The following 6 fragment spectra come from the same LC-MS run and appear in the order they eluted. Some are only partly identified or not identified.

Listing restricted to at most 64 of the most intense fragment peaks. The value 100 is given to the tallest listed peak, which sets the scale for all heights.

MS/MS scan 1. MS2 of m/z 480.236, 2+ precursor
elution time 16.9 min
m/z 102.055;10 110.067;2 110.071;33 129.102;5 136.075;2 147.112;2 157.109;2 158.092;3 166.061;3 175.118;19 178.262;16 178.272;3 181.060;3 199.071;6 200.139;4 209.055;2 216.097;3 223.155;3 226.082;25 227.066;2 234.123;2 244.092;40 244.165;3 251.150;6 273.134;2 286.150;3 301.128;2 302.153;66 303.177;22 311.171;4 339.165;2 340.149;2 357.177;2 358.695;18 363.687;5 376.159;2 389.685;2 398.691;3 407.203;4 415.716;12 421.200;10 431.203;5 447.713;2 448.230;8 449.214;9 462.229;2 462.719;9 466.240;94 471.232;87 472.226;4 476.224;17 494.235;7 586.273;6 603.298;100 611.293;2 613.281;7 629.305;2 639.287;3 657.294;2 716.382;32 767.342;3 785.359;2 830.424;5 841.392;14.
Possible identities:
- ENIHYQR, probability 99%
Molecular formula: C41H62N14O13
Fragment matches: a1 = 102.055 | Imm-H = 110.071 | Imm-Y = 136.075 | y1-H2O = 157.109 | y1-NH3 = 158.092 | y1 = 175.118 | a2 = 216.097 | internal-IH-CO = 223.155 | b2-H2O = 226.082 | b2-NH3 = 227.066 | b2 = 244.092 | internal-IH = 251.150 | internal-HY-CO = 273.134 | y2-NH3 = 286.150 | internal-HY = 301.128 | y4++ = 302.153 | y2 = 303.177 | b3-H2O = 339.165 | b3-NH3 = 340.149 | b3 = 357.177 | y5++ = 358.695 | y6-NH3++ = 407.203 | y6++ = 415.716 | y3-H2O = 448.230 | y3-NH3 = 449.214 | y3 = 466.240 | parent-H2O++ = 471.232 | b4-H2O = 476.224 | b4 = 494.235 | y4-NH3 = 586.273 | y4 = 603.298 | a5 = 629.305 | b5-H2O = 639.287 | b5 = 657.294 | y5 = 716.382 | b6-H2O = 767.342 | b6 = 785.359 | y6 = 830.424

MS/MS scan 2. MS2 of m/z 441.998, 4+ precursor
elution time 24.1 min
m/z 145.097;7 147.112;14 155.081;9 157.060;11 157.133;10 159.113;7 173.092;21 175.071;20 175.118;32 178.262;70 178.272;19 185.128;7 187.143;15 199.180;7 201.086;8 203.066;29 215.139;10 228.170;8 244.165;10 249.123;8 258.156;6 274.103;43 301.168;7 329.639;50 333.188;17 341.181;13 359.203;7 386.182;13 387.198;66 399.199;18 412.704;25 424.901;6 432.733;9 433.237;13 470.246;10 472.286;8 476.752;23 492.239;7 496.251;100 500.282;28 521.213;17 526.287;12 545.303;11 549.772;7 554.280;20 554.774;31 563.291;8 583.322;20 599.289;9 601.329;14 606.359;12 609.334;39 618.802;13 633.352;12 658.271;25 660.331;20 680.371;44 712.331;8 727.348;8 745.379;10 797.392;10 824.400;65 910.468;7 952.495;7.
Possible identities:
- RTEITLVKPQESAHR, probability 99%
Molecular formula: C75H129N25O24
Fragment matches: y1 = 175.118 | b2 = 258.156 | b5++ = 301.168 | a3 = 359.203 | b3 = 387.198 | y7++ = 412.704 | y4 = 470.246 | a4 = 472.286 | y8++ = 476.752 | b4 = 500.282 | y9++ = 526.287 | b5-H2O = 583.322 | y5 = 599.289 | b5 = 601.329 | y11++ = 633.352 | y6 = 727.348 | y7 = 824.400 | y8 = 952.495

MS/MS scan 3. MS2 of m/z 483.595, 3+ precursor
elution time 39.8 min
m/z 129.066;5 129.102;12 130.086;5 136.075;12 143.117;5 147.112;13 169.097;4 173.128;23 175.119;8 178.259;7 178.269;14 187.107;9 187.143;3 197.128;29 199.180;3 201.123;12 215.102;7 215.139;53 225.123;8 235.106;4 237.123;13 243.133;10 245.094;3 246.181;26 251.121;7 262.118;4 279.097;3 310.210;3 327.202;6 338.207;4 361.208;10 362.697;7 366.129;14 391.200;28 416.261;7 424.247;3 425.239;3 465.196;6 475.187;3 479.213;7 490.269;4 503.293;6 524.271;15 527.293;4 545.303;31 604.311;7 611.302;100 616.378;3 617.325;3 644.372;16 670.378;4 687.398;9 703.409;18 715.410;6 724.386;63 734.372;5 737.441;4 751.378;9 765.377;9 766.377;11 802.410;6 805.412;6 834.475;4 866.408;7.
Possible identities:
- LKEYEAAVEQLR, probability 90%
Molecular formula: C64H105N17O21
Fragment matches: Imm-Y = 136.075 | y1 = 175.119 | y3 = 416.261 | y4-H2O = 527.293 | y4 = 545.303 | y5 = 644.372 | y6 = 715.410 | b6 = 734.372 | b7 = 805.412
Looks chimeric with: VDFNVPM[Oxidation]K, charge 2, m/z 483.24; its peaks: y1 = 147.112 | b2 = 215.102 | y3 = 391.200 | y4 = 490.269 | y5 = 604.311 | y6 = 751.378 | y7 = 866.408

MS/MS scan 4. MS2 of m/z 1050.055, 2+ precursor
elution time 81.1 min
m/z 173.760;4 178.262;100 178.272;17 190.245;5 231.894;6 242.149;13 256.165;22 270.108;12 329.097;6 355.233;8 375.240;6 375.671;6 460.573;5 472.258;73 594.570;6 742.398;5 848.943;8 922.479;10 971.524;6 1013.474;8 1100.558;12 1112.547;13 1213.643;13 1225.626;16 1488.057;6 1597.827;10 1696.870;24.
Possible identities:
- AAIFPGDTILETGEVIPPMK, probability 90%
Molecular formula: C96H155N21O29S
Fragment matches: b3 = 256.165 | internal-PGD = 270.108 | y4 = 472.258 | y16++ = 848.943 | y17++ = 922.479 | y9 = 971.524 | y10 = 1100.558 | y11 = 1213.643 | y16 = 1696.870

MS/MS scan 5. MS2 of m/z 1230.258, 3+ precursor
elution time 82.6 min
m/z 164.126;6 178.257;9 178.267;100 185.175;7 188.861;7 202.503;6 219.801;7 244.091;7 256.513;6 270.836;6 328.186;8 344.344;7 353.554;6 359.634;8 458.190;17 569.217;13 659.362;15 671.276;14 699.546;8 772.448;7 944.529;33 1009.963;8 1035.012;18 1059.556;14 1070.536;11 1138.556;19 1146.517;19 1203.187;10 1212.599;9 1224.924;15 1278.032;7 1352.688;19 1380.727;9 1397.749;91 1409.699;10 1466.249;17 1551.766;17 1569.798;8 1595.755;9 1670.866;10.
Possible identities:
- [Acetyl]-AENTEGDLNSNLLHAPYHTGDPQLDTAIGQWLR, probability 90%
Molecular formula: C160H242N46O55
Fragment matches: internal-EN = 244.091 | b4 = 458.190 | b5-H2O = 569.217 | y5 = 659.362 | internal-PYHTGD = 671.276 | y6 = 772.448 | y8 = 944.529 | b18++ = 1009.963 | y9 = 1059.556 | y20++ = 1138.556 | b21++ = 1146.517 | y12-NH3 = 1380.727 | y12 = 1397.749 | y28++ = 1551.766 | y14 = 1569.798 | y15 = 1670.866

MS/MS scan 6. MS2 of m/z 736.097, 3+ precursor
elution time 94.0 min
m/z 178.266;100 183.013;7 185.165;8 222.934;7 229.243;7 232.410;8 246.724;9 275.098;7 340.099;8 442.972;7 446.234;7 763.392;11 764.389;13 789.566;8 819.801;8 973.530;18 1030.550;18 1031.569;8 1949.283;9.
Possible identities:
- VLNLVLPNLSLGPIDSSVLSR, probability 60%
- none of these, probability 40%
Fragment matches: a2 = 185.165 | y7 = 763.392 | y9 = 973.530 | y10 = 1030.550

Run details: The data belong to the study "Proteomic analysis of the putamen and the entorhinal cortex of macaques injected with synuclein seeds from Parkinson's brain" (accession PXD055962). Experimental condition: organism: Papio (baboon). Enzyme: trypsin. Instrument: Orbitrap Fusion Lumos (fragmentation by HCD).